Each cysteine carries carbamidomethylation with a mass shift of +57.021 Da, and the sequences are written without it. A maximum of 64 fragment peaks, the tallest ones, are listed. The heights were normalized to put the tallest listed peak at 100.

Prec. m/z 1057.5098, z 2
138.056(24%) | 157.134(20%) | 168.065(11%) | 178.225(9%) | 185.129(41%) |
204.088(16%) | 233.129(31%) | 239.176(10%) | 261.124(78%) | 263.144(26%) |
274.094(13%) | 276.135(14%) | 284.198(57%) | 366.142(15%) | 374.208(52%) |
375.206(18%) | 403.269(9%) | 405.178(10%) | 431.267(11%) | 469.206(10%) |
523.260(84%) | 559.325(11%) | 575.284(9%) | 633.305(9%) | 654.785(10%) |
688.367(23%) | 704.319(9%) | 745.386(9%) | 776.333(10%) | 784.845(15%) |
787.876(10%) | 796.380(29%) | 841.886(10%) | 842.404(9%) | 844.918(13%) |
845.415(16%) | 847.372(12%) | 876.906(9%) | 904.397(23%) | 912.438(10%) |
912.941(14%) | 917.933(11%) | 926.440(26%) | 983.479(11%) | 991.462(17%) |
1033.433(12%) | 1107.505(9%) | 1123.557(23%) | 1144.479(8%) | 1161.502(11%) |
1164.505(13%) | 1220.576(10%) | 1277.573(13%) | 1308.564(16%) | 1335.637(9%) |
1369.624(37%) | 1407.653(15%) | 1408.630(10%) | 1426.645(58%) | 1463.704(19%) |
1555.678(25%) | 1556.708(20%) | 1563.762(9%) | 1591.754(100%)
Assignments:
263.144 → y2 +IM
523.260 → y4 +PY
991.462 → y8
1369.624 → y12
1426.645 → y13 +G
1555.678 → y14 +E
185.129 → b2 +AI
284.198 → b3 +V
431.267 → b4 +F
559.325 → b5 +Q
688.367 → b6 +E
745.386 → b7 +G
1123.557 → b11
1335.637 → b13 +PD
1463.704 → b14 +Q
1591.754 → b15 +Q
796.380 → b15^2
926.440 → b17^2 +PY
1408.630 → y13-H2O
787.876 → b15-NH3^2
917.933 → b17-NH3^2
157.134 → a2
403.269 → a4
1563.762 → a15
233.129 → internal PY-CO
261.124 → internal PY
276.135 → internal FQ
374.208 → internal PYI
375.206 → internal VFQ
405.178 → internal FQE
469.206 → internal PDQQ
Leading candidate: AIVFQEGPGSHPDQQPYIM
ID confidence: 0.99
PTMs: none; Elemental formula: C95H140N24O29S; Theoretical neutral mass: 2112.9939 Da; Intensity explained: 68%; Cleavages seen: 11 of 18; Source protein: LOC72520 protein (LOC72520, Q811J2); Precursor neutral mass: 2113.005 Da; Specificity: one end was not made by the enzyme; Order taken from the database: A1-I2, P8-H11, P12-D13, P16-Y17, I18-M19

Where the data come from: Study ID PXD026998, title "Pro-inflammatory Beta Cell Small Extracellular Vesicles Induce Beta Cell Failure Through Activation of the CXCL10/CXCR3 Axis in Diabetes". The specimen is from Mus musculus. Sample details: strain: MIN6; material: small extracellular vesicles from beta cells. Proteins were subjected to digestion with trypsin. Mass spectrometer: Orbitrap Fusion Lumos. Fragmentation method: HCD.